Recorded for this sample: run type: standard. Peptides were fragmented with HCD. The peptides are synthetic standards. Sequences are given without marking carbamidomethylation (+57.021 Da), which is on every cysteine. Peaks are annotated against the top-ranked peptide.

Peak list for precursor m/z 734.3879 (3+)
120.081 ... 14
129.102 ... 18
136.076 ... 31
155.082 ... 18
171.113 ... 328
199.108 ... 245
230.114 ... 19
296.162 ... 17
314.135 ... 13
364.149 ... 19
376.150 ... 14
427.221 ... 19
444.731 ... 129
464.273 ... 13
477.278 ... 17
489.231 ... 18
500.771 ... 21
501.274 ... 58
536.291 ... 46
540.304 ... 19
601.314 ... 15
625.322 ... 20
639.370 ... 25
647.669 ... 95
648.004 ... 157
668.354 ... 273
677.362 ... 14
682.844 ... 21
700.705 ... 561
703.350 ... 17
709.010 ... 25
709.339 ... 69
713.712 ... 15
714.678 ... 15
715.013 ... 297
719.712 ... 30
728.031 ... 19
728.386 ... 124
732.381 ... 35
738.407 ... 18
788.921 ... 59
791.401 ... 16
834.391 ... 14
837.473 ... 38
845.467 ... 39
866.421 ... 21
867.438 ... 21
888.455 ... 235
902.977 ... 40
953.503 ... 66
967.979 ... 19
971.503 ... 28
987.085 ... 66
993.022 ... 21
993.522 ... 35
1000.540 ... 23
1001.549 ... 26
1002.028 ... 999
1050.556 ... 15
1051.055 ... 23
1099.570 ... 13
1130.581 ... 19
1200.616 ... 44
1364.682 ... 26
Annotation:
* 477.278 = y4
* 677.362 = y6
* 791.401 = y7
* 888.455 = y8
* 444.731 = y8²⁺
* 1001.549 = y9
* 501.274 = y9²⁺
* 1130.581 = y10
* 601.314 = y11²⁺
* 1364.682 = y12
* 682.844 = y12²⁺
* 732.381 = y13²⁺
* 788.921 = y14²⁺
* 845.467 = y15²⁺
* 902.977 = y16²⁺
* 953.503 = y17²⁺
* 1002.028 = y18²⁺
* 668.354 = y18³⁺
* 1050.556 = y19²⁺
* 700.705 = y19³⁺
* 199.108 = b2
* 296.162 = b3
* 625.322 = b6
* 738.407 = b7
* 837.473 = b8
* 1000.540 = b9
* 1200.616 = b11
* 129.102 = y1-H2O
* 993.022 = y18-H2O²⁺
* 993.522 = y18-NH3²⁺
* 171.113 = a2
* 728.386 = precursor-H2O³⁺
* 314.135 = int PTD
* 364.149 = int YAE
* 427.221 = int PTDI
* 540.304 = int PTDII
* 639.370 = int PTDIIV
* 136.076 = imm Y
* 1051.055 = y19²⁺ iso1
Sequence: TPPTDIIVYAELPNAESRSK [99%]
Modifications: none; Calculated mass: 2200.1376 Da; Share of listed intensity explained: 77%; Backbone bonds with an ion: 15 of 19; Observed mass: 2200.142 Da